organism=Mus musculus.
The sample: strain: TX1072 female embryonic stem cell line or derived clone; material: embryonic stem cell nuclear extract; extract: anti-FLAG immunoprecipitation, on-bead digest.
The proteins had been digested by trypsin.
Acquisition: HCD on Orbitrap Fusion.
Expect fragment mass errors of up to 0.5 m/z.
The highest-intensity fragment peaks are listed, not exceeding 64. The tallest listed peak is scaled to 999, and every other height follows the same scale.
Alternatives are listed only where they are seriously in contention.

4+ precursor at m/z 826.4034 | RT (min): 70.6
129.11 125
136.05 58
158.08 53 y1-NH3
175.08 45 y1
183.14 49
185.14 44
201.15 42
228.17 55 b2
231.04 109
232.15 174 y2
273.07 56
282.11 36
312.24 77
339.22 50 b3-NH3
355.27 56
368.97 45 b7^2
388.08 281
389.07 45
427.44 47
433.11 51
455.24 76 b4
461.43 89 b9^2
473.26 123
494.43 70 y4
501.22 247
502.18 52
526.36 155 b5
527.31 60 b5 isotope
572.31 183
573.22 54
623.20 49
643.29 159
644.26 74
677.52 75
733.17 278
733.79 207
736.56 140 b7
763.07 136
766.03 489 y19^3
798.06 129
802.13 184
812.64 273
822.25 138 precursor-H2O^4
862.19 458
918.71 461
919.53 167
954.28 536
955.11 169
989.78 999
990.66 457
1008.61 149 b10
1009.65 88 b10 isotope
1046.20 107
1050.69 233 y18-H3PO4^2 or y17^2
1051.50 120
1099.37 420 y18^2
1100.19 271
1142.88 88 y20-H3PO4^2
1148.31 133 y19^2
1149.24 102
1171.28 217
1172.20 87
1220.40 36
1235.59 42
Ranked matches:
1) KVQVAPLQGSPPLS(+79.97)HDDRGFEVIEEFDGR: 65%
2) KVQVAPLQGS(+79.97)PPLSHDDRGFEVIEEFDGR: 5%